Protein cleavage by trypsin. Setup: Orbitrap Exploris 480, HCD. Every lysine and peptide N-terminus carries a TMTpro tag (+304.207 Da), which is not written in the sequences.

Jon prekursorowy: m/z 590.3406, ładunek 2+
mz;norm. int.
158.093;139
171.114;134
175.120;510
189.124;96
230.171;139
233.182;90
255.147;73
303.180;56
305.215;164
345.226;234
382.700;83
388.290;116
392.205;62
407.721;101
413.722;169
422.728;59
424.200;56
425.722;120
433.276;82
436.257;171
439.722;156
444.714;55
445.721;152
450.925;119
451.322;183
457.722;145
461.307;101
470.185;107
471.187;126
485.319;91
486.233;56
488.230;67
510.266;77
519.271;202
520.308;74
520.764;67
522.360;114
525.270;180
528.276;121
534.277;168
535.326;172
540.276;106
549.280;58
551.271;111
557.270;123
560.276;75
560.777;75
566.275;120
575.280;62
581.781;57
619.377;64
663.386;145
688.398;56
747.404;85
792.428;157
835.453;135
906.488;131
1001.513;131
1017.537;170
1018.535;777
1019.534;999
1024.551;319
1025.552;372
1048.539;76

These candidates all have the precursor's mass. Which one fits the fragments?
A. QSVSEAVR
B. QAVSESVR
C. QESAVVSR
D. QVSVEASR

Option A, QSVSEAVR.

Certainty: confident
Fragment annotation:
y1-17 158.093
y1 175.120
tag ion 305.215
y3 345.226
b1 433.276
b2 520.308
b3 619.377
b4-18 688.398
y7 747.404
b5 835.453
b6 906.488